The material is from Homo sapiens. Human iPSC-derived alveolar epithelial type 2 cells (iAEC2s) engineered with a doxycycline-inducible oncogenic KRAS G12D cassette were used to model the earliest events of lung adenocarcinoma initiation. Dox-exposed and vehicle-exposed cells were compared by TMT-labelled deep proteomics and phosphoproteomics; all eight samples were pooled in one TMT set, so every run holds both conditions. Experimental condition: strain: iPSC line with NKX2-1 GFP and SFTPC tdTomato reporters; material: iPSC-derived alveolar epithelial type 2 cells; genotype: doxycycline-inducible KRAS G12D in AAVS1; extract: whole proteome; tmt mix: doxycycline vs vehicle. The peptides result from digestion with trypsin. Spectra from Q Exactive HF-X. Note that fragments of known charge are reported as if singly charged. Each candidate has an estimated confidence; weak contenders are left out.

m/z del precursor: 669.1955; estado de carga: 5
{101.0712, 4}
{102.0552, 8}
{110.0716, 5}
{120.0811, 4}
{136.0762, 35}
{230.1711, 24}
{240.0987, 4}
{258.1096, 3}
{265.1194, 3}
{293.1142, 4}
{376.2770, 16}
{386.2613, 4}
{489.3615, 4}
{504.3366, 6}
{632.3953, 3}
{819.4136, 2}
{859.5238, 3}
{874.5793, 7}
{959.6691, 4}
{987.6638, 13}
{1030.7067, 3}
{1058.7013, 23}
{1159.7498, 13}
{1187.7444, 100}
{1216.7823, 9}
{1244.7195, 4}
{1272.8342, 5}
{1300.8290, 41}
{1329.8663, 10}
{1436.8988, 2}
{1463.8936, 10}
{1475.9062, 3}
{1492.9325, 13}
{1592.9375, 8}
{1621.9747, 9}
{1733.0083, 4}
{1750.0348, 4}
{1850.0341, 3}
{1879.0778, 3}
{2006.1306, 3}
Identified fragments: y1+ = 376.2770, y2+ = 504.3366, y3+ = 632.3953, y5+ = 859.5238, y6+ = 1216.7823, y7+ = 1329.8663, y8+ = 1492.9325, y9+ = 1621.9747, y10+ = 1750.0348, y11+ = 1879.0778, b4+ = 874.5793, b5+ = 987.6638, b6+ = 1058.7013, b7+ = 1187.7444, b8+ = 1300.8290, b9+ = 1463.8936, b10+ = 1592.9375, b12+ = 1850.0341, y8-NH3+ = 1475.9062, y10-NH3+ = 1733.0083, a5+ = 959.6691, a6+ = 1030.7067, a7+ = 1159.7498, a8+ = 1272.8342, internal EQ-H2O = 240.0987, internal EQ = 258.1096, internal YE-CO = 265.1194, internal YE = 293.1142, immonium Q = 101.0712, immonium E = 102.0552, immonium Y = 136.0762, intact tag = 230.1711
Plausible peptides:
1) [TMT6plex]-SK[TMT6plex]LSLAEIYEQEYIK[TMT6plex]LNQQK[TMT6plex] (firm, 99%)
Formula: C141[13C]16H257N31[15N]4O43
Calculated mass: 3340.9418 Da
Explained intensity: 93%
Backbone bonds with an ion: 15 of 19
Protein match: U3 small nucleolar ribonucleoprotein protein MPP10 (MPHOSPH10, O00566)